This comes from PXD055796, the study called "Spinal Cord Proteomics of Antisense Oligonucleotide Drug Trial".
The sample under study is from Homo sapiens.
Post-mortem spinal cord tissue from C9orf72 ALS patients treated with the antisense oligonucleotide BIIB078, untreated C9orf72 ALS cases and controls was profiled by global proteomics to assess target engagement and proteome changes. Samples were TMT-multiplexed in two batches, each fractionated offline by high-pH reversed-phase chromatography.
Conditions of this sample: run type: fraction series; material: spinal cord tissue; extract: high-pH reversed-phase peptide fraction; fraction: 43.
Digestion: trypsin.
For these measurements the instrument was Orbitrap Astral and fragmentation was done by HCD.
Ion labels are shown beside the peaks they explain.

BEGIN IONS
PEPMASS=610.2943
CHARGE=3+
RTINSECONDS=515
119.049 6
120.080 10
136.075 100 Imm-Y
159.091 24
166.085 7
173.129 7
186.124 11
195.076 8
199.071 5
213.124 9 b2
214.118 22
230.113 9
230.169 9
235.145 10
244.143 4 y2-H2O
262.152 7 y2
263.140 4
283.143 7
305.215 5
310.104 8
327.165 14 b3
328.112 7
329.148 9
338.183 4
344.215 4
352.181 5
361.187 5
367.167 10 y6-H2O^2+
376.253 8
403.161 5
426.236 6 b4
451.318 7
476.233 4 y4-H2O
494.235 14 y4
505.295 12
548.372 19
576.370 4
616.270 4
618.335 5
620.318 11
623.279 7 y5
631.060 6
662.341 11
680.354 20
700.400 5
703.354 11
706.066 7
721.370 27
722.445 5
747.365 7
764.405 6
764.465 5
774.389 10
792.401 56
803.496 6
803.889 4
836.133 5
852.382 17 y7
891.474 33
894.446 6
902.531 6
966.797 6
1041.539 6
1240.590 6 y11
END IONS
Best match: (+42.01)-AVNVYSTSITQETMSR [confident]
Monoisotopic mass: 1827.8673 Da
Error: -3.4 ppm
Intensity explained: 28%
Bond coverage: 8 of 15
Protein: Microtubule-associated protein RP/EB family member 2 (MAPRE2, Q15555)